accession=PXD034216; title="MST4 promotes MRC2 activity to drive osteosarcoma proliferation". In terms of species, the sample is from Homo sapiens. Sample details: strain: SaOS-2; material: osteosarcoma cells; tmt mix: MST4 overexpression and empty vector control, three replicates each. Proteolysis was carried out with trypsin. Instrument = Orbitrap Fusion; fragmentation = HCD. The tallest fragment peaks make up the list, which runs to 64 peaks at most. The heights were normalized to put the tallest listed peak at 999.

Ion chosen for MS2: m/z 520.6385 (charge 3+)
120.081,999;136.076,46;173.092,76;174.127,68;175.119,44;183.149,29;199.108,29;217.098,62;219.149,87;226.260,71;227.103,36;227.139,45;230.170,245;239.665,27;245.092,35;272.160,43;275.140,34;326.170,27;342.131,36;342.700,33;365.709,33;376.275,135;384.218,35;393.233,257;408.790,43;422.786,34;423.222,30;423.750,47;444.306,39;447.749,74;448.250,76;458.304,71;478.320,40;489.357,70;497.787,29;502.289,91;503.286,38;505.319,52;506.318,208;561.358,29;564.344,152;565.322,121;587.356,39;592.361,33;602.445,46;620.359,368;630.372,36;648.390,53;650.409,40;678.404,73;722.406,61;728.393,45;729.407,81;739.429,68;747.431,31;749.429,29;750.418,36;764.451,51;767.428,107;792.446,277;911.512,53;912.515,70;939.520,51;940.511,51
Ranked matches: {"(+229.16)-ALFSLAPEVEVR": "90%"}
Modified residues: a TMT 6/10/11-plex tag on the N-terminus
Calculated mass: 1558.8922 Da
Precursor mass error: +1.0 ppm
Intensity explained: 30%
Bond coverage: 4 of 11
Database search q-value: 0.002
Organism: Homo sapiens
Observed mass: 1558.894 Da
Interpreted peaks:
120.081  imm(F)
230.170  whole tag
448.250  y8-NH3^2
912.515  y8
648.390  b4
728.393  y6
175.119  y1
272.160  int SLA
561.358  b3
326.170  int PEV